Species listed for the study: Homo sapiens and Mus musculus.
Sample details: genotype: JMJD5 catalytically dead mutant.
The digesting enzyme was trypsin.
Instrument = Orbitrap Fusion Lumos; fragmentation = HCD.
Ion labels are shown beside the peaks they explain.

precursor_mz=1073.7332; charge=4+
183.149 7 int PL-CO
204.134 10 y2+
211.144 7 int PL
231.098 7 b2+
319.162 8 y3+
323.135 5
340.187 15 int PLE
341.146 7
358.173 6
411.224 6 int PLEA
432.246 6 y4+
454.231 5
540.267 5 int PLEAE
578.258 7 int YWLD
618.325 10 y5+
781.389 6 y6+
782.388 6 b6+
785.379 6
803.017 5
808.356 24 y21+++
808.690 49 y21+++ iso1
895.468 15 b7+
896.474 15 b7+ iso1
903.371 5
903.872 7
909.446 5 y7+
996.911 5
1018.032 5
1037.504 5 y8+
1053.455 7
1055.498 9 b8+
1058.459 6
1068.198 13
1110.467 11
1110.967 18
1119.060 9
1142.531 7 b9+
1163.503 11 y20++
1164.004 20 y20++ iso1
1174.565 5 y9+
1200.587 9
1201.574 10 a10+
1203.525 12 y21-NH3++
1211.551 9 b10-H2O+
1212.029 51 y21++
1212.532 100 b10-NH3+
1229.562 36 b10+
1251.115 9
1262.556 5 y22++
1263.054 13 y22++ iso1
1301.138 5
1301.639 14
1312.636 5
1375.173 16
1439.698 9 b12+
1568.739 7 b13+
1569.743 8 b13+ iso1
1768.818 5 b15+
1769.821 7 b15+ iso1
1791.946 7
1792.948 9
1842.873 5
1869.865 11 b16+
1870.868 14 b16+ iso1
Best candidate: TEFTRFLC(cam)SSPLEAETPPNGPDC(cam)GYGSFHQQYWLDGK
Posterior probability: 99%
Molecular formula: C191H271N49O61S2 | Theoretical neutral mass: 4290.9051 Da | Explained intensity: 74% | Bond coverage: 19 of 36 | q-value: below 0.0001 | Taxon: Homo sapiens | Observed mass: 4290.904 Da